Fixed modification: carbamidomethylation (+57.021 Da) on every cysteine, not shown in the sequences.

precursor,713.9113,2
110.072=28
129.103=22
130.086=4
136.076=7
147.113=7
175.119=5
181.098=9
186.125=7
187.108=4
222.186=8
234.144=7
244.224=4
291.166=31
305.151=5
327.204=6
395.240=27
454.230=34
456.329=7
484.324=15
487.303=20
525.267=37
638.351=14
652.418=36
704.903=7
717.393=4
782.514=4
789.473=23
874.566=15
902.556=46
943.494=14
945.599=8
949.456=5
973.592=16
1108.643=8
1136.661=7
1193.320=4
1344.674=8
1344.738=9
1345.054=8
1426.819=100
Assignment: RLTIPAHLAYGSK - 0.99
Modifications: none; Elemental formula: C65H107N19O17; Calculated monoisotopic mass: 1425.8092 Da; Precursor mass error: -0.8 ppm; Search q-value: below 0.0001
Annotated peaks: immonium H (110.072); y1-H2O (129.103); y1-NH3 (130.086); immonium Y (136.076); y1 (147.113); y2 (234.144); y3 (291.166); b7^2 (395.240); y4 (454.230); a4 (456.329); b4 (484.324); b9^2 (487.303); y5 (525.267); y6 (638.351); b6 (652.418); precursor-H2O^2 (704.903); b7 (789.473); a8 (874.566); b8 (902.556); y9 (943.494); a9 (945.599); b9 (973.592); b10 (1136.661); precursor (1426.819)

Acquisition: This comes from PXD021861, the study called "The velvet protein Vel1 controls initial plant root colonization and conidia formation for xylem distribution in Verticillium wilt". The origin of the sample is Verticillium dahliae JR2. The sample: strain: JR2; material: mycelium; medium: potato dextrose medium; time: 72 h growth; extract: GFP-Trap affinity pull-down. Digestion was done with trypsin. The mass spectrometer used for acquisition was Q Exactive HF. Peaks come from MaxQuant's processed lists, in which most multiply charged fragments are given as 1+.